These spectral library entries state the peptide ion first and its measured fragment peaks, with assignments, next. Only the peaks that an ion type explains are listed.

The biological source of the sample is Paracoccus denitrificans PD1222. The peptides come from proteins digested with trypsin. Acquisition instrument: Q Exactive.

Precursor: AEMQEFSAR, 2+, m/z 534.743
mz: 84.045, int: 15 E-H2O immonium
mz: 101.072, int: 11 Q immonium
mz: 102.056, int: 46 E immonium
mz: 104.053, int: 71 M immonium
mz: 112.087, int: 5 R-NH3 immonium
mz: 120.081, int: 100 F immonium
mz: 158.092, int: 8 y1-NH3
mz: 173.092, int: 73 a2
mz: 175.119, int: 62 y1
mz: 201.087, int: 85 b2
mz: 207.113, int: 5 FS-CO internal
mz: 235.108, int: 4 FS internal
mz: 246.156, int: 5 y2
mz: 258.108, int: 7 QE internal
mz: 260.107, int: 23 MQ internal
mz: 333.188, int: 19 y3
mz: 360.178, int: 9 y6-H2O++
mz: 389.148, int: 7 EMQ internal
mz: 480.257, int: 40 y4
mz: 591.290, int: 6 y5-H2O
mz: 609.299, int: 61 y5
mz: 720.333, int: 20 y6-NH3
mz: 737.357, int: 46 y6
mz: 868.400, int: 45 y7
Confidence in the match: 99%